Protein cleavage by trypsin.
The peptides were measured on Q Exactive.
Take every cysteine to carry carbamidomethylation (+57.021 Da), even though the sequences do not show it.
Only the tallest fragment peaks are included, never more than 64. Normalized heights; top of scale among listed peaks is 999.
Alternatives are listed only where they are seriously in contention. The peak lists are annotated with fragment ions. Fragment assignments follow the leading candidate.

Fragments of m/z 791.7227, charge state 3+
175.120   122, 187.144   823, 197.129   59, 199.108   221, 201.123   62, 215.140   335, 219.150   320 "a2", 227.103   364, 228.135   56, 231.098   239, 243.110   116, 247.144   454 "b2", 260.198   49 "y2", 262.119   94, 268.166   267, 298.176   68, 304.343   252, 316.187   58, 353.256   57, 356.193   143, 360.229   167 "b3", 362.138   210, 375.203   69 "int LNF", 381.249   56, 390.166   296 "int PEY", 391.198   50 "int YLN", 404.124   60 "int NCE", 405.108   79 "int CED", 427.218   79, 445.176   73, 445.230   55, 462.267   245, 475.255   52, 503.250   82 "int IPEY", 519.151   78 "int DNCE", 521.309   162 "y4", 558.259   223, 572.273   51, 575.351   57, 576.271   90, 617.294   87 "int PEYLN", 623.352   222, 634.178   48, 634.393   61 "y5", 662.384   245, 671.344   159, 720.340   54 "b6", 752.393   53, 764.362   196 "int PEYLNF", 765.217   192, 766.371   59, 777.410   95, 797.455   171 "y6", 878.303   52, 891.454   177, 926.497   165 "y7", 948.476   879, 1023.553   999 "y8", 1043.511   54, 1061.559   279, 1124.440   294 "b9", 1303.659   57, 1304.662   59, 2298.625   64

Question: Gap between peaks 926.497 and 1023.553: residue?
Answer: The spacing of 97.056 matches proline (P), whose residue mass is 97.053.

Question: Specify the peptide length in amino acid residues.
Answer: The peptide is 19 residues long.

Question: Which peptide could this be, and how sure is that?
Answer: VFIMDNCEDIIPEYLNFIK
Assignment confidence: 99%
Alternative assignments: -
Apparently also in the isolation window: TITEMLPGILNQLGNDSLSSLR/3 at m/z 791.42, with y1 175.120, b2 215.140, b3 316.187, b4 445.230, y4 462.267, y5 575.351, b5 576.271, y6 662.384, y7 777.410, y8 891.454, y9 948.476, y10 1061.559, y12 1303.659